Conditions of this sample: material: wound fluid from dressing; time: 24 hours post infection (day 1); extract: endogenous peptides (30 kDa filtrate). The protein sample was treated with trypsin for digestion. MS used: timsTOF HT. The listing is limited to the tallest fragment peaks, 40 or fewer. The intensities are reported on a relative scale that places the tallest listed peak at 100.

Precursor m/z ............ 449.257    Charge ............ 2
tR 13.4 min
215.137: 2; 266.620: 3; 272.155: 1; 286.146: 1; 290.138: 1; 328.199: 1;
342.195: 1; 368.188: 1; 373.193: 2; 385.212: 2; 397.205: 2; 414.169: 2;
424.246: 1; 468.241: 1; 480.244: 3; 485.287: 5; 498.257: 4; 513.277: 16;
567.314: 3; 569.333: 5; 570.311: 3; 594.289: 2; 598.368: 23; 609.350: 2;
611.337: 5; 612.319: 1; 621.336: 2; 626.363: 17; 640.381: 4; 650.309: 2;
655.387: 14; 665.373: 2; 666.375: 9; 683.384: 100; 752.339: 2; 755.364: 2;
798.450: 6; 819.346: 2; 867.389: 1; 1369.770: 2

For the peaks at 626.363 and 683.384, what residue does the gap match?
The separation is 57.021, consistent with glycine (G) at residue mass 57.021.

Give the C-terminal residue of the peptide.
Valine (V).

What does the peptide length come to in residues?
Number of residues: 8.

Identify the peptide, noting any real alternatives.
VREQLGPV (0.98)

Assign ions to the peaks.
b6+ 683.38, a5+ 598.37, b5+ 626.36, b4+ 513.28, a6+ 655.39, y7+ 798.45, b3+ 385.21, b6-H2O+ 665.37, y2+ 215.14, b3-NH3+ 368.19, b6++ 342.20